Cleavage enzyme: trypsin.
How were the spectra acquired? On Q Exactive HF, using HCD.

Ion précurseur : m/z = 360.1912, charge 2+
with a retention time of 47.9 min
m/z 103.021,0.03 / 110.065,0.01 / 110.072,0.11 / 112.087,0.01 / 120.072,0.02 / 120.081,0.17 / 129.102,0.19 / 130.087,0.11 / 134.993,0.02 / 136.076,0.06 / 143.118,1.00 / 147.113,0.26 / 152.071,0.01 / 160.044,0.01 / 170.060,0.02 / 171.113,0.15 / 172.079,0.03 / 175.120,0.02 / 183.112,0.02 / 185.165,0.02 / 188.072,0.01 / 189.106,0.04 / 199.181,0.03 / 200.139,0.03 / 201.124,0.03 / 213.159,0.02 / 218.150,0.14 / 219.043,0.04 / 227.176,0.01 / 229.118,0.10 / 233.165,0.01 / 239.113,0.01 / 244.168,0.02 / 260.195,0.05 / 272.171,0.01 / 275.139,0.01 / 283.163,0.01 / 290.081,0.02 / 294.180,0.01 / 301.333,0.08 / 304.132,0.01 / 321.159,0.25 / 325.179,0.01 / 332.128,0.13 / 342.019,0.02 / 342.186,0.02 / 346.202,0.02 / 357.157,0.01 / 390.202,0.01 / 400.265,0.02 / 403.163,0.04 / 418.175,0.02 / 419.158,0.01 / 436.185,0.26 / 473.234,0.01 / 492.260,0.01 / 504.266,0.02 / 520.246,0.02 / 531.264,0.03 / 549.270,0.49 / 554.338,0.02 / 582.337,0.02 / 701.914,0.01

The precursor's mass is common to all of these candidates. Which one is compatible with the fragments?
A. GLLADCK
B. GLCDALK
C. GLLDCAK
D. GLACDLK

C

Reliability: firm
Ion assignments:
a2: 143.118
y5: 549.270
y1: 147.113
y4: 436.185
y3: 321.159
y1-H2O: 129.102
b2: 171.113
y2: 218.150
int(LDC): 332.128
y1-NH3: 130.087
int(LD): 229.118
int(LDCA): 403.163
int(DC): 219.043
y2-NH3: 201.124
int(LL-CO): 199.181
y2-H2O: 200.139
y5-H2O: 531.264
int(DCA): 290.081
y4-H2O: 418.175
y4-NH3: 419.158
y3-NH3: 304.132
y5++: 275.139
int(LL): 227.176